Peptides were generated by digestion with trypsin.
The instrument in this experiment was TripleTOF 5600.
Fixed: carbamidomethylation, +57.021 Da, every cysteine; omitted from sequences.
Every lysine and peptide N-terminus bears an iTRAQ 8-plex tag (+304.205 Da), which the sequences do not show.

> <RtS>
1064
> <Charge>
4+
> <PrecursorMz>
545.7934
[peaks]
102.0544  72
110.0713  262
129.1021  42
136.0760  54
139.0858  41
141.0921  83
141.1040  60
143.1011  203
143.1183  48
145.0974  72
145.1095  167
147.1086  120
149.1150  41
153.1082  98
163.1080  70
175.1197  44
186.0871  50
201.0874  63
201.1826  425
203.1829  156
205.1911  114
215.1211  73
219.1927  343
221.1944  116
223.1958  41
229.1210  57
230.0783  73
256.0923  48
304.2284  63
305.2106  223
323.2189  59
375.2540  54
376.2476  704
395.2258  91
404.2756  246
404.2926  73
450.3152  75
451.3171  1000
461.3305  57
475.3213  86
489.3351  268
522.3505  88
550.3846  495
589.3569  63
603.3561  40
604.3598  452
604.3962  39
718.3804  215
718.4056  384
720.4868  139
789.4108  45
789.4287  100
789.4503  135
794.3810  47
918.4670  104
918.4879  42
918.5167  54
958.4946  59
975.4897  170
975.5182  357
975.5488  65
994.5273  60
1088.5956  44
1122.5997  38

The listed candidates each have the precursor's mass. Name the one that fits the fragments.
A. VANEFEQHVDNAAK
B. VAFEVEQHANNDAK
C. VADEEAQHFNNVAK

The answer is A, VANEFEQHVDNAAK. b and y ions with a match: 8 for A, 4 for B and 4 for C.

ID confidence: confident, 99%
Annotation: 451.3171 (y1) | 718.4056 (b4) | 110.0713 (immonium H) | 404.2756 (b1) | 305.2106 (tag ion) | 522.3505 (y2) | 475.3213 (b2) | 102.0544 (immonium E) | 589.3569 (b3) | 994.5273 (b6) | 794.3810 (b11^2+)